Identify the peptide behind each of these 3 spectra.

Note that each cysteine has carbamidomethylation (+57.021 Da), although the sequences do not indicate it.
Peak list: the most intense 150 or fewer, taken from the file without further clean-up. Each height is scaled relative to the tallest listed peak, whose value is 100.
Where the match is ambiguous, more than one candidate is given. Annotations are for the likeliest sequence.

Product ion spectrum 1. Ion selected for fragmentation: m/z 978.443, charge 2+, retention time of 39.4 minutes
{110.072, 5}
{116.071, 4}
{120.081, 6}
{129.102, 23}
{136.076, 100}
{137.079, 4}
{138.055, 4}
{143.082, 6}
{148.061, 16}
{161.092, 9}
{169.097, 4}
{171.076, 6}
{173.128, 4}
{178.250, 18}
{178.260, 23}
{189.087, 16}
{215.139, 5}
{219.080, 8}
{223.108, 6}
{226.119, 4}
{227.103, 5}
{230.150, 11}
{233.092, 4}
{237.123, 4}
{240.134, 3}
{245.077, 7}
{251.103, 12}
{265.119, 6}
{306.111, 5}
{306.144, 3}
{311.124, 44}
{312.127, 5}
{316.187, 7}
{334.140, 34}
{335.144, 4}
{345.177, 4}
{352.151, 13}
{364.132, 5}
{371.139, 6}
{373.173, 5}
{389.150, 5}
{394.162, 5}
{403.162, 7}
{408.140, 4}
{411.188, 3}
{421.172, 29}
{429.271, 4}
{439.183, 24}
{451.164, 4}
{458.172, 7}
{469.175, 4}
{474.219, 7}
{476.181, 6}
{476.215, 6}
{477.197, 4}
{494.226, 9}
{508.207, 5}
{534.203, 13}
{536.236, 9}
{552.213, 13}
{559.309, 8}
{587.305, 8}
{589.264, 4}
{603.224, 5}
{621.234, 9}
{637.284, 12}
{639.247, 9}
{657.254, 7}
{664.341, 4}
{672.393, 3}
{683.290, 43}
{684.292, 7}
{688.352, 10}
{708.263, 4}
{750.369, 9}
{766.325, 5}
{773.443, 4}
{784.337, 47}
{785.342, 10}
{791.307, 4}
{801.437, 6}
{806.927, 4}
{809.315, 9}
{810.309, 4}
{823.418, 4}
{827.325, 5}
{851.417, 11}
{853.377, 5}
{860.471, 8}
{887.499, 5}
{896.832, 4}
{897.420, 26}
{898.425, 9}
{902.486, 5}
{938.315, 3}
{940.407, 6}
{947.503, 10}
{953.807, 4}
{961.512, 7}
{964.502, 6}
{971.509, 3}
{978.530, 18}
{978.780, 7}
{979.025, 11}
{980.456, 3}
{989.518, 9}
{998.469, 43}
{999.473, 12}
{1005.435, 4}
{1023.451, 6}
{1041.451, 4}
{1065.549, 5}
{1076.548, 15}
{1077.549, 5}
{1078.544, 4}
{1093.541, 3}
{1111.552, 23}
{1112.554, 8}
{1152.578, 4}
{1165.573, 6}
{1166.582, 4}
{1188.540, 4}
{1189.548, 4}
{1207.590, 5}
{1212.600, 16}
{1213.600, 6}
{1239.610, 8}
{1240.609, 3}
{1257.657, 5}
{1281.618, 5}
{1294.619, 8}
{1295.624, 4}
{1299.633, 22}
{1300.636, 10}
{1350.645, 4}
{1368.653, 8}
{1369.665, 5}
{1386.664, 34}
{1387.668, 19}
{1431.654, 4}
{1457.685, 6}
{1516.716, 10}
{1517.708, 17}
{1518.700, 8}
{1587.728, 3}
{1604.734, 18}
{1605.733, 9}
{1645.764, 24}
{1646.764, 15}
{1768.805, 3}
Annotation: 148.061 (y1), 311.124 (y2), 683.290 (y5), 784.337 (y6), 897.420 (y7), 998.469 (y8), 1111.552 (y9), 1212.600 (y10), 1299.633 (y11), 1386.664 (y12), 1517.708 (y13), 1604.734 (y14), 189.087 (b2), 352.151 (b3), 439.183 (b4), 657.254 (b6), 1516.716 (b14), 1645.764 (b15), 766.325 (y6-H2O), 980.456 (y8-H2O), 1093.541 (y9-H2O), 1281.618 (y11-H2O), 1368.653 (y12-H2O), 171.076 (b2-H2O), 334.140 (b3-H2O), 421.172 (b4-H2O), 552.213 (b5-H2O), 639.247 (b6-H2O), 827.325 (b8-H2O), 940.407 (b9-H2O), 1041.451 (b10-H2O), 161.092 (a2), 411.188 (a4), 215.139 (TL internal), 219.080 (SM internal), 223.108 (YS-CO internal), 230.150 (TK internal), 233.092 (YS-H2O internal), 237.123 (TY-CO internal), 245.077 (DE internal), 251.103 (YS internal), 265.119 (TY internal), 306.111 (SMS internal), 316.187 (TLT internal), 345.177 (TKD internal), 373.173 (KDE internal), 408.140 (DEY internal), 429.271 (TLTL internal), 469.175 (YSMS internal), 474.219 (TKDE internal), 536.236 (KDEY internal), 136.076 (imm Y), 137.079 (imm Y isotope), 312.127 (y2 isotope), 335.144 (b3-H2O isotope), 684.292 (y5 isotope), 785.342 (y6 isotope), 898.425 (y7 isotope), 999.473 (y8 isotope), 1112.554 (y9 isotope), 1213.600 (y10 isotope), 1300.636 (y11 isotope), 1369.665 (y12-H2O isotope), 1387.668 (y12 isotope), 1518.700 (y13 isotope), 1605.733 (y14 isotope), 1646.764 (b15 isotope)
Matches:
1. STYSMSSTLTLTKDEYE, very strong, 99%
Monoisotopic mass: 1954.8718 Da

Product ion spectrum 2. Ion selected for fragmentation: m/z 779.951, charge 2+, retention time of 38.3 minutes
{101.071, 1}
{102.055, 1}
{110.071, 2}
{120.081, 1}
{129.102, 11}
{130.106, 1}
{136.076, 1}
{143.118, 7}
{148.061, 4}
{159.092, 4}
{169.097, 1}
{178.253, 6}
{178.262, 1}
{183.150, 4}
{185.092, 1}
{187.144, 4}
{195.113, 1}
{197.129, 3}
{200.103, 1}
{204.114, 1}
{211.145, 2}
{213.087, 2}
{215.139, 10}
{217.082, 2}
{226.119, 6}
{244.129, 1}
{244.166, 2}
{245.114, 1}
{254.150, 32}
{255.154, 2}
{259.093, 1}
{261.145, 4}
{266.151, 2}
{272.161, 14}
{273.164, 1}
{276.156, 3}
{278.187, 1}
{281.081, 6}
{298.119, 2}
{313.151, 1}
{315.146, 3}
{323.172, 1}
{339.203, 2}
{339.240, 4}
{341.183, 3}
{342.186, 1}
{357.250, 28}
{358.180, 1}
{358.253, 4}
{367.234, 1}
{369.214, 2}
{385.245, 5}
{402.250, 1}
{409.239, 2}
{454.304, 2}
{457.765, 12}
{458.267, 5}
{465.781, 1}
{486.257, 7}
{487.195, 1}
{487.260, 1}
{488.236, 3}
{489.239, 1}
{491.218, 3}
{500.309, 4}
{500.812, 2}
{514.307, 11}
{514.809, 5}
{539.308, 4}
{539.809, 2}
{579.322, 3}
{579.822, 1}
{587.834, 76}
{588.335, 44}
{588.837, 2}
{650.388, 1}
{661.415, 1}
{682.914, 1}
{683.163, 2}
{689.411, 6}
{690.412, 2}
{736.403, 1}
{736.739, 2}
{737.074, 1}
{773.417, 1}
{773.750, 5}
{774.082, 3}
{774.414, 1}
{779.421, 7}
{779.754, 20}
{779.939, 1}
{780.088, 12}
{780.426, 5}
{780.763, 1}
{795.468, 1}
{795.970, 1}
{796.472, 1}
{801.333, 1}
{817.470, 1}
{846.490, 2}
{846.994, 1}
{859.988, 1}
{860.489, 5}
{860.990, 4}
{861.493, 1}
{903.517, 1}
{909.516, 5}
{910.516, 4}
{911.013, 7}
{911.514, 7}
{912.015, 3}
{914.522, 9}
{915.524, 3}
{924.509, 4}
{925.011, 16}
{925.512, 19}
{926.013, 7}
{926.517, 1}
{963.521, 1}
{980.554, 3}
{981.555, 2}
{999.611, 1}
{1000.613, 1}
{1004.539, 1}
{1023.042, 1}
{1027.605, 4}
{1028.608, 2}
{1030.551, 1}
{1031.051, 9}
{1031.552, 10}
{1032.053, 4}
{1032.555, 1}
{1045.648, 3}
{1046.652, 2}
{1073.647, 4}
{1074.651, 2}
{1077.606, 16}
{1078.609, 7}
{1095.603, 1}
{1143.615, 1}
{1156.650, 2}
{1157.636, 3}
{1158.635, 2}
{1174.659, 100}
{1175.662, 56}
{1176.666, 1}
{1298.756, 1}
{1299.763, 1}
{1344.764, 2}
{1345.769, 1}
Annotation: 148.061 (y1), 261.145 (y2), 486.257 (y4), 909.516 (y8), 980.554 (y9), 1077.606 (y10), 539.308 (y10²⁺), 1174.659 (y11), 587.834 (y11²⁺), 1344.764 (y13), 215.139 (b2), 272.161 (b3), 385.245 (b4), 650.388 (b7), 1073.647 (b11), 1298.756 (b13), 963.521 (y9-NH3), 1156.650 (y11-H2O), 1157.636 (y11-NH3), 579.322 (y11-NH3²⁺), 197.129 (b2-H2O), 254.150 (b3-H2O), 367.234 (b4-H2O), 187.144 (a2), 244.166 (a3), 357.250 (a4), 1045.648 (a11), 169.097 (PA internal), 183.150 (IP-CO internal), 195.113 (PP internal), 211.145 (IP internal), 226.119 (PQ internal), 266.151 (PPA internal), 339.203 (PQI internal), 369.214 (TGIP internal), 101.071 (imm Q), 102.055 (imm E), 255.154 (b3-H2O isotope), 273.164 (b3 isotope), 358.253 (a4 isotope), 487.260 (y4 isotope), 539.809 (y10²⁺ isotope), 579.822 (y11-NH3²⁺ isotope), 588.335 (y11²⁺ isotope), 588.837 (y11²⁺ 2nd isotope), 910.516 (y8 isotope), 981.555 (y9 isotope), 1046.652 (a11 isotope), 1074.651 (b11 isotope), 1078.609 (y10 isotope), 1158.635 (y11-NH3 isotope), 1175.662 (y11 isotope), 1176.666 (y11 2nd isotope), 1299.763 (b13 isotope), 1345.769 (y13 isotope)
Matches:
1. LTGIPPAPR[+14.0157]GVPQIE, strong, 85%
2. another sequence or form, very weak, 15%
Monoisotopic mass: 1557.8879 Da

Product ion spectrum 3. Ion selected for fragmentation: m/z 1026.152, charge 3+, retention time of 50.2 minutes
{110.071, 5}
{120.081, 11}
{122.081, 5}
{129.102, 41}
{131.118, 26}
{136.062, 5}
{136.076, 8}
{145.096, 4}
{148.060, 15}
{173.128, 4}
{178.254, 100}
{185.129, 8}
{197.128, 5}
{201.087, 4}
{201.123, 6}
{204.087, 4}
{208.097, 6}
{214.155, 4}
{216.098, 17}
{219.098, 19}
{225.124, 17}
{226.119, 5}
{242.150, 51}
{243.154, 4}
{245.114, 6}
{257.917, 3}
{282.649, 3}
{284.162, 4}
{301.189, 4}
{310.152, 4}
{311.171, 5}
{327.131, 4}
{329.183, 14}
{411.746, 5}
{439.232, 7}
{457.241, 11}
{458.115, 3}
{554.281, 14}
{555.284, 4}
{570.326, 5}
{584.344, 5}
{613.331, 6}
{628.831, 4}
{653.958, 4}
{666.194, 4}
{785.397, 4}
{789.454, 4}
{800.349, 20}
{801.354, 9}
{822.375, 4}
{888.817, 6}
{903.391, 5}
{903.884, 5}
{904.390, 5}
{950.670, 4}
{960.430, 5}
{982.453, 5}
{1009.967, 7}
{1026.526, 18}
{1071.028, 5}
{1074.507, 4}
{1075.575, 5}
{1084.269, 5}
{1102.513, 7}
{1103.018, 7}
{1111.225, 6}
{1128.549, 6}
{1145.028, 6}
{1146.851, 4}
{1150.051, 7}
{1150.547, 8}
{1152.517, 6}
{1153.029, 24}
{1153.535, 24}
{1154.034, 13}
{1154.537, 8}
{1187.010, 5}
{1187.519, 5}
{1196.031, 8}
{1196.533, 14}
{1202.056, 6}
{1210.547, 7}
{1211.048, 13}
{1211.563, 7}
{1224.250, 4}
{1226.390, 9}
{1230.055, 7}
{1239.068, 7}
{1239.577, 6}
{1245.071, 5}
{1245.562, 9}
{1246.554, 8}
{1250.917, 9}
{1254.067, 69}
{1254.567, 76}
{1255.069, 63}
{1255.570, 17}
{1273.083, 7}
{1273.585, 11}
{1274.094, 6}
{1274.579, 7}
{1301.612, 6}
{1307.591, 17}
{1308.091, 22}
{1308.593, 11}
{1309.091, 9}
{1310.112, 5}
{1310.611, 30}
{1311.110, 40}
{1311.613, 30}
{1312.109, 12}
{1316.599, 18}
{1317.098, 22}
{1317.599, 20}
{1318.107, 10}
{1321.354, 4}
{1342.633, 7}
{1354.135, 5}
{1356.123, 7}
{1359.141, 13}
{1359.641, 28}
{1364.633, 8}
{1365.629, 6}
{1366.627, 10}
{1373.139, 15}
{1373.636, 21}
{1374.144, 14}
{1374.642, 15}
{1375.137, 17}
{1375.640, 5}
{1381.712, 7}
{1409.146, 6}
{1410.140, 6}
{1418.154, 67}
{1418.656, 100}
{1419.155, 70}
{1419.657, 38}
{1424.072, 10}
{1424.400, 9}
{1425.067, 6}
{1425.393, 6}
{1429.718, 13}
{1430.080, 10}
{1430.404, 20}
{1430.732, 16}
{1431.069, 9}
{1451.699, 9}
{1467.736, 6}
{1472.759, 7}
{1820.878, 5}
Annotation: 148.060 (y1), 219.098 (y2), 800.349 (y7), 903.391 (y16²⁺), 1102.513 (y20²⁺), 1153.029 (y21²⁺), 1210.547 (y22²⁺), 1254.067 (y23²⁺), 1310.611 (y24²⁺), 1418.154 (y26²⁺), 242.150 (b2), 329.183 (b3), 457.241 (b4), 570.326 (b5), 1273.083 (b23²⁺), 1316.599 (b24²⁺), 1373.139 (b25²⁺), 201.087 (y2-H2O), 1245.071 (y23-H2O²⁺), 1245.562 (y23-NH3²⁺), 1301.612 (y24-H2O²⁺), 1409.146 (y26-H2O²⁺), 225.124 (b2-NH3), 311.171 (b3-H2O), 439.232 (b4-H2O), 1307.591 (b24-H2O²⁺), 1364.633 (b25-NH3²⁺), 214.155 (a2), 301.189 (a3), 173.128 (IS-CO internal), 185.129 (IA internal), 201.123 (IS internal), 216.098 (QS internal), 243.154 (b2 isotope), 801.354 (y7 isotope), 903.884 (y16²⁺ isotope), 904.390 (y16²⁺ 2nd isotope), 1103.018 (y20²⁺ isotope), 1153.535 (y21²⁺ isotope), 1154.034 (y21²⁺ 2nd isotope), 1154.537 (y21²⁺ 3rd isotope), 1211.048 (y22²⁺ isotope), 1254.567 (y23²⁺ isotope), 1255.069 (y23²⁺ 2nd isotope), 1255.570 (y23²⁺ 3rd isotope), 1273.585 (b23²⁺ isotope), 1274.094 (b23²⁺ 2nd isotope), 1308.091 (b24-H2O²⁺ isotope), 1308.593 (b24-H2O²⁺ 2nd isotope), 1309.091 (b24-H2O²⁺ 3rd isotope), 1311.110 (y24²⁺ isotope), 1311.613 (y24²⁺ 2nd isotope), 1312.109 (y24²⁺ 3rd isotope), 1317.098 (b24²⁺ isotope), 1317.599 (b24²⁺ 2nd isotope), 1318.107 (b24²⁺ 3rd isotope), 1373.636 (b25²⁺ isotope), 1374.144 (b25²⁺ 2nd isotope), 1374.642 (b25²⁺ 3rd isotope), 1418.656 (y26²⁺ isotope), 1419.155 (y26²⁺ 2nd isotope), 1419.657 (y26²⁺ 3rd isotope)
Matches:
1. LQSQISDTSVVLSMDNSRSLDMDSIIAE plus a sodium ion in place of a proton (+21.982 Da), site not determined, strong, 90%
Protein: Keratin, type II cytoskeletal 8 (KRT8, P05787)

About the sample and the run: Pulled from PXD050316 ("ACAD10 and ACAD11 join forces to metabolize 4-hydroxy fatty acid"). This one is from Homo sapiens. The sample: material: cell lysate affinity pull-down; extract: anti-HA pull-down. Protease for the digest: Glu-C. Spectra were acquired by HCD fragmentation; the instrument was Orbitrap Fusion Lumos.